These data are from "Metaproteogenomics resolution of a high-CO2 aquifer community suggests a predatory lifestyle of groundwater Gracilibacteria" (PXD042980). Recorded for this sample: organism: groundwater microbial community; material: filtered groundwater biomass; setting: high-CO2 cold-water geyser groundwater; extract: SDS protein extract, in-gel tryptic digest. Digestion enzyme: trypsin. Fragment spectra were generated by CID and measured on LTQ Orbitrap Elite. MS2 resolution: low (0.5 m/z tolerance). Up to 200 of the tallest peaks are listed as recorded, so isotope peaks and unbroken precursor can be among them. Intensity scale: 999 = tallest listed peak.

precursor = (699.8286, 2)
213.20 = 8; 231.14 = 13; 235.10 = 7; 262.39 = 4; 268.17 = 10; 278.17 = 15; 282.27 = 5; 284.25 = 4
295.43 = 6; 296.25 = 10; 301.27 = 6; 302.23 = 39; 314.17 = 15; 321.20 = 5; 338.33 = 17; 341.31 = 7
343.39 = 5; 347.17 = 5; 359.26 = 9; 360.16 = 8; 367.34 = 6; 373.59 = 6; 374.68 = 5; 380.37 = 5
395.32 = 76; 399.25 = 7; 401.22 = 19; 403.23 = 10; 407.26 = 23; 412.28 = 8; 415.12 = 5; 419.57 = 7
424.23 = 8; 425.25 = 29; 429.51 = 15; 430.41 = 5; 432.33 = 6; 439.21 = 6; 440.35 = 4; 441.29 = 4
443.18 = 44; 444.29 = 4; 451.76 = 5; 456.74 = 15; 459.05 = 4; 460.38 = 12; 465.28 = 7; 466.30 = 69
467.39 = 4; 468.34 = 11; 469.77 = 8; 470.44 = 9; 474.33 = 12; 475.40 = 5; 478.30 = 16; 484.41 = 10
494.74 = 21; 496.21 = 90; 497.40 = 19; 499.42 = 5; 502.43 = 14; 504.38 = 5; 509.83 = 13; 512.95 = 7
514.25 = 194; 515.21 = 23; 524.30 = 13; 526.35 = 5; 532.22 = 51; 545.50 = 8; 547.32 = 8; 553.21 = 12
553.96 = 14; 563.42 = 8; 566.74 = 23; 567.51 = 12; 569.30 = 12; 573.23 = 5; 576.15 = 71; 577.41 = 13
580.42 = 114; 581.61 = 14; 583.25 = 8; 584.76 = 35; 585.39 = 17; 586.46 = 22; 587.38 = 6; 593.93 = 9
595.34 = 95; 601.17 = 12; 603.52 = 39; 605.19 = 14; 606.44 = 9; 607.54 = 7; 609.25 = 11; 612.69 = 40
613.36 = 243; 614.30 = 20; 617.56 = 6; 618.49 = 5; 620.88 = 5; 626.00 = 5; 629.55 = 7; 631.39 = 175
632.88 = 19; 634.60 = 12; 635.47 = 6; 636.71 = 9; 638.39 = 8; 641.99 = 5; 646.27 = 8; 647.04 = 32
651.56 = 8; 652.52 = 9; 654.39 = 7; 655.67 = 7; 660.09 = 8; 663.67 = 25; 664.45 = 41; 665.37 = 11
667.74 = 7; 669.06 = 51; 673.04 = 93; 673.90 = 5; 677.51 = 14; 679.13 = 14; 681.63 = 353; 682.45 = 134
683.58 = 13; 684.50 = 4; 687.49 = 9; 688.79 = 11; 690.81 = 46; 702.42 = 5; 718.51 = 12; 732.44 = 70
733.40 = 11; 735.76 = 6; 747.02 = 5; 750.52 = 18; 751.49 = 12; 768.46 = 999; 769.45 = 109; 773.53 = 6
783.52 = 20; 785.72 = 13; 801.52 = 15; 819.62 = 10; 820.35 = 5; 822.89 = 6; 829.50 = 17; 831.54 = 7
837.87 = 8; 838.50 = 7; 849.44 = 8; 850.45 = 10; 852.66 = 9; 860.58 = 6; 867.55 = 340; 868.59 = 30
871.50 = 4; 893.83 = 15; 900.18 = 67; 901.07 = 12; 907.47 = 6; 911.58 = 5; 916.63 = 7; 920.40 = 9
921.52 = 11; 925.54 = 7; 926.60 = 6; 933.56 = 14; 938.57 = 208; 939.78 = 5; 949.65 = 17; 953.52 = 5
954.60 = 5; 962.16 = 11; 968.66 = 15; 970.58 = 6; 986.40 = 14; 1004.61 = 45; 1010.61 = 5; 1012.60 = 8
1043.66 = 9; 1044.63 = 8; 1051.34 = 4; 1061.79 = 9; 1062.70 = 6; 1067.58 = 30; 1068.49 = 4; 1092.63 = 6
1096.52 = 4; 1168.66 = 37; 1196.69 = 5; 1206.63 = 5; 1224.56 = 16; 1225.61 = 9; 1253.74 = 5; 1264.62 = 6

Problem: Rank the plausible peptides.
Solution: ETTEAVSTNAGYR
Match confidence: near certain

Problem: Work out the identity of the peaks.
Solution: [(395.32, "y3"), (466.30, "y4"), (580.42, "y5"), (681.63, "y6"), (768.46, "y7"), (867.55, "y8"), (938.57, "y9"), (1067.58, "y10"), (1168.66, "y11"), (532.22, "b5"), (631.39, "b6"), (1004.61, "b10"), (664.45, "y6-NH3"), (443.18, "b4-H2O"), (514.25, "b5-H2O"), (613.36, "b6-H2O"), (444.29, "b4-H2O iso1"), (467.39, "y4 iso1"), (515.21, "b5-H2O iso1"), (581.61, "y5 iso1"), (614.30, "b6-H2O iso1"), (665.37, "y6-NH3 iso1"), (682.45, "y6 iso1"), (769.45, "y7 iso1"), (868.59, "y8 iso1"), (1068.49, "y10 iso1")]

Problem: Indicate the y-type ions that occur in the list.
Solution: y3, y4, y5, y6, y7, y8, y9, y10 and y11.

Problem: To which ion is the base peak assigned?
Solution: It is y7 at m/z 768.46: the last 7 residues (STNAGYR), charge 1+.

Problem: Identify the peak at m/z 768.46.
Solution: The peak at m/z 768.46 belongs to y7, i.e. the last 7 residues (STNAGYR), charge 1+.